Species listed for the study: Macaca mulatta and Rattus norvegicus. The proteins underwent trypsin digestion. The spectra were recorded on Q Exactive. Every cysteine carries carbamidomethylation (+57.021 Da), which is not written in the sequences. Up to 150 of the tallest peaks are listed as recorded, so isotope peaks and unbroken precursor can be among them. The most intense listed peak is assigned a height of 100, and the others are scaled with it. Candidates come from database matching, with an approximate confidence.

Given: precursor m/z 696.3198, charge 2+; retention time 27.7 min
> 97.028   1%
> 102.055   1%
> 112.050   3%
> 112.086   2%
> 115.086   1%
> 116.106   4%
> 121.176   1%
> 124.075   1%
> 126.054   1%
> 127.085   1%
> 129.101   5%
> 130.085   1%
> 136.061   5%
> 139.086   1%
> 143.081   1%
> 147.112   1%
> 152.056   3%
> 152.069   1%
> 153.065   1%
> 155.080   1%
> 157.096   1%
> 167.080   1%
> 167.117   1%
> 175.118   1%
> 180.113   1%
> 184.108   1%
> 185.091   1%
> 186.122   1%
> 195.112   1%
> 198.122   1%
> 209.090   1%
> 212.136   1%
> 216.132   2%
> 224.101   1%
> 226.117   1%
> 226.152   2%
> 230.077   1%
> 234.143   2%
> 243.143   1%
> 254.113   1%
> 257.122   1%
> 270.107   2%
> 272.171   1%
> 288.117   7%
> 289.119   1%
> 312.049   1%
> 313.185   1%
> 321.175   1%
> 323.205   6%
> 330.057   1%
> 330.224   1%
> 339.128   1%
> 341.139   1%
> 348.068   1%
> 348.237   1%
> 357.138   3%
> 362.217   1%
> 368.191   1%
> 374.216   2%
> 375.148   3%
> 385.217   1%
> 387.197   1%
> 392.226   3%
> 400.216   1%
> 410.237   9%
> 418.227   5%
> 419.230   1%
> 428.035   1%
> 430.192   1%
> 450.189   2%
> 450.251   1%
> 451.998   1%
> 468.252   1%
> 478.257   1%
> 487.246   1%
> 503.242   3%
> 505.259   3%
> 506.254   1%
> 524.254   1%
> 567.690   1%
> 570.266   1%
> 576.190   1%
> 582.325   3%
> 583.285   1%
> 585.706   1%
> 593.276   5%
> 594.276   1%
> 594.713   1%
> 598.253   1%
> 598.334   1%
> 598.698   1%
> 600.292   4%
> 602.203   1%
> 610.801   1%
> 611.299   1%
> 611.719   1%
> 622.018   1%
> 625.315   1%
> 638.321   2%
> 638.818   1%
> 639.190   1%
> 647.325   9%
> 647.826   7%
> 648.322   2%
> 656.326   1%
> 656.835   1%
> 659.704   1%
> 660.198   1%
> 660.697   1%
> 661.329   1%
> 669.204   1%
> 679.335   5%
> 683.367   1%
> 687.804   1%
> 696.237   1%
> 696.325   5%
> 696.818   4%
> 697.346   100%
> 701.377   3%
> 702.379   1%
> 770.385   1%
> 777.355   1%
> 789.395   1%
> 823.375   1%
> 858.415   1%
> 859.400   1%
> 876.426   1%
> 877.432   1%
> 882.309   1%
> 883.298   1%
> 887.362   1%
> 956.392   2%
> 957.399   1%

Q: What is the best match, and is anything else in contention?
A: TERHS[Phospho]PVSPSSK (confident, 99%)

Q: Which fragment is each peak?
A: 102.06 E immonium, 112.09 R-NH3 immonium, 129.10 y1-H2O, 130.09 y1-NH3, 147.11 y1, 216.13 y2-H2O, 234.14 y2, 321.18 y3, 387.20 b3, 400.22 y4-H2O, 418.23 y4, 419.23 y4 isotope, 487.25 y5-H2O, 505.26 y5, 524.25 b4, 593.28 b5-H3PO4, 594.28 b5-H3PO4 isotope, 647.33 precursor-H3PO4++, 647.83 precursor-H3PO4++ isotope, 648.32 precursor-H3PO4++ 2nd isotope, 683.37 y7-H2O, 687.80 precursor-NH3++, 701.38 y7, 702.38 y7 isotope, 789.40 b7-H3PO4, 876.43 b8-H3PO4, 877.43 b8-H3PO4 isotope, 956.39 b8-H2O, 957.40 b8-H2O isotope

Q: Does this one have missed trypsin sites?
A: Uncut after R3; total 1.